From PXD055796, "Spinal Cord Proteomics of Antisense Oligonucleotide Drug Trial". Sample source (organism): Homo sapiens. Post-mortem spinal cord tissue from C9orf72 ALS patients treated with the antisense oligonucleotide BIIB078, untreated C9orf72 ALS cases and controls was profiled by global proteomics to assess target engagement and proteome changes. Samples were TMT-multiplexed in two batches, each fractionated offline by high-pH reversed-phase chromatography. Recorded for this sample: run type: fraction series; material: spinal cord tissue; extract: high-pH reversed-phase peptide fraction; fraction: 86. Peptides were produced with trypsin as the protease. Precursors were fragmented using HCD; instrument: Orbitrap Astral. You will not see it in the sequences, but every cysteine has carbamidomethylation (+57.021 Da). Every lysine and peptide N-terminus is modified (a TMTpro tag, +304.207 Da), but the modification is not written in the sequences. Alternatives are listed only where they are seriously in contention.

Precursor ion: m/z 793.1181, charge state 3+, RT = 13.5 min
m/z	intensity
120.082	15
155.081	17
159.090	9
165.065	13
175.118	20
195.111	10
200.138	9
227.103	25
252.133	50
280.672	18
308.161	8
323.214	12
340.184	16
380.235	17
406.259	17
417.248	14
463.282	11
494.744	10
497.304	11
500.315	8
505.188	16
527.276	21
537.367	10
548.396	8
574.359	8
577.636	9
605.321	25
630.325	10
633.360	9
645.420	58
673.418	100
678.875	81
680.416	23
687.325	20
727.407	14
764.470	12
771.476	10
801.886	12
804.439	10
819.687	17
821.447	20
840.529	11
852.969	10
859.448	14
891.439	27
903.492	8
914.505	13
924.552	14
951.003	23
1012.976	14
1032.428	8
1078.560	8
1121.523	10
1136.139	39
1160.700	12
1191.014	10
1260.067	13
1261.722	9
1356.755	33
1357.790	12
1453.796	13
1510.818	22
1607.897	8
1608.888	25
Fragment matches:
175.118	y1
417.248	y3
821.447	y6
1356.755	y11
678.875	y11^2
1453.796	y12
727.407	y12^2
1510.818	y13
1607.897	y14
804.439	y14^2
852.969	y15^2
406.259	b1
463.282	b2
673.418	b4
924.552	b7
903.492	y7-NH3
645.420	a4
252.133	PPG internal
340.184	PEI internal
633.360	PPPEIV internal
Match: TGPLPPGPPPEIVIYQELR
Conf.: 0.99
Modified residues: only the fixed ones
Elemental formula: C105[13C]7H178N24[15N]2O30
Share of listed intensity explained: 45%
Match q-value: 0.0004
From protein: Prostaglandin reductase 1 (PTGR1, Q14914)
Species: Homo sapiens